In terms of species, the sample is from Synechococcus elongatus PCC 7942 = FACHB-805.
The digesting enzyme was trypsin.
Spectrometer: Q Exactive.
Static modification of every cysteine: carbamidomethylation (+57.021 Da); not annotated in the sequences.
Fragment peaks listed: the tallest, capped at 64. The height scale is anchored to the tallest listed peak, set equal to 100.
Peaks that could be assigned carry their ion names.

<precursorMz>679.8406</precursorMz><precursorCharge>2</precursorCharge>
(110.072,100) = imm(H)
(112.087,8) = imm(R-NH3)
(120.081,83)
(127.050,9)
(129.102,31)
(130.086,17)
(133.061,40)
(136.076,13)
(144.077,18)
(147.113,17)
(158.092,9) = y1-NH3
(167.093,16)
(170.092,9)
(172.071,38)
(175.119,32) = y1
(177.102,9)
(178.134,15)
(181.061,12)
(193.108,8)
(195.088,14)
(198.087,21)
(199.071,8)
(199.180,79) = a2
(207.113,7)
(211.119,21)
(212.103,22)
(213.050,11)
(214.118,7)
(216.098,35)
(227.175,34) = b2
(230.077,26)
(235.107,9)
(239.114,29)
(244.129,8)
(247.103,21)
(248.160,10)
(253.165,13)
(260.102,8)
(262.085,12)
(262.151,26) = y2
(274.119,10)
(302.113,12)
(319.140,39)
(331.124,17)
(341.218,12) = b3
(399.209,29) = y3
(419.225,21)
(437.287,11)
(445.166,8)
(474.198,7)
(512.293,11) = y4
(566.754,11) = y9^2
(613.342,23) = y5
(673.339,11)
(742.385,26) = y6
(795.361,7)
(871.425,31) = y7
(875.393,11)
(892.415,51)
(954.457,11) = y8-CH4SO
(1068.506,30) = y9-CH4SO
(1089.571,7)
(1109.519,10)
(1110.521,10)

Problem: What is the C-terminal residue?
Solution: Arginine, written R.

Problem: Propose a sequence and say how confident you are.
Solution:
1. LLNM(ox)EETLHSR (high)

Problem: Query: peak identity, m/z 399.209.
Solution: At m/z 399.209 the ion is y3, which denotes the last 3 residues (HSR), charge 1+.

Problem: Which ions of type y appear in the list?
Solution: y1, y2, y3, y4, y5, y6, y7 and y9.

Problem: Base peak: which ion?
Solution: The m/z 110.072 peak is imm(H), meaning the immonium ion of histidine.

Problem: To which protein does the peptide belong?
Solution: ATPase (Synpcc7942_0260, Q31RM7), residues 501 to 511; it is shared, with other genes numbering 1.